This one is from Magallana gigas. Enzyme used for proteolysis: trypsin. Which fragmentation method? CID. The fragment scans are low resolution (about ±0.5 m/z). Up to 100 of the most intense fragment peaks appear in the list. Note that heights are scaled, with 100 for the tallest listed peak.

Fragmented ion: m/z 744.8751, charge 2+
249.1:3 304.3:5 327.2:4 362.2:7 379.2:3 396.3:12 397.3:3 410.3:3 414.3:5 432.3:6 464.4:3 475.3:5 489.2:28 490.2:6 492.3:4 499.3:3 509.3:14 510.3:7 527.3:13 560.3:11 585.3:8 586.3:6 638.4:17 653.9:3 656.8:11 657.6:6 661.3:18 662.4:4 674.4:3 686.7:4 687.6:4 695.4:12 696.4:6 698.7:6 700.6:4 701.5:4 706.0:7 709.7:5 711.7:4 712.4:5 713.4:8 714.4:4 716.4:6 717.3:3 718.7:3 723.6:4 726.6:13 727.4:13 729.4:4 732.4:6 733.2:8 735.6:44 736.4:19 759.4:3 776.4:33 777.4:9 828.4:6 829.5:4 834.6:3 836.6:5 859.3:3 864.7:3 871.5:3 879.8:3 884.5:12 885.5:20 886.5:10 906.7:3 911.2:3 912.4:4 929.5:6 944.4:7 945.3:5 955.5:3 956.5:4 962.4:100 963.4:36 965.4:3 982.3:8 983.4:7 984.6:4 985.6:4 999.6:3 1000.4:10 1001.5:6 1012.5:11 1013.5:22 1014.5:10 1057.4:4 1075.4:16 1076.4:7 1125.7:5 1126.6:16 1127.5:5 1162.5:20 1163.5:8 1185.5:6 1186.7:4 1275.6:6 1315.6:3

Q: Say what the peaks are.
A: 962.4 y8, 735.6 p-H2O 2+, 963.4 y8 iso1, 776.4 y7, 489.2 y4, 1162.5 y10, 661.3 y6, 638.4 y11 2+, 1075.4 y9, 509.3 b5-H2O, 527.3 b5, 695.4 y12 2+ or b6-H2O, 396.3 b4-H2O, 560.3 y5, 1000.4 b9, 777.4 y7 iso1, 1163.5 y10 iso1, 713.4 b6, 1076.4 y9 iso1, 944.4 y8-H2O, 1275.6 y11, 929.5 b8, 1001.5 b9 iso1, 828.4 b7, 1185.5 b11, 490.2 y4 iso1, 304.3 y2, 1186.7 b11 iso1, 327.2 b3, 714.4 b6 iso1, 662.4 y6 iso1, 829.5 b7 iso1, 912.4 b8-NH3, 499.3 a5

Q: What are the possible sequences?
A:
1. VNLSIWDTAGQER | 0.99

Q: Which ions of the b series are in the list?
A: b3, b5, b6, b7, b8, b9 and b11.

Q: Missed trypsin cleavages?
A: No, none.

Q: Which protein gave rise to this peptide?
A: Ras-related protein Rab-21 (CGI_10008385, K1PDE3), residues 59 to 71.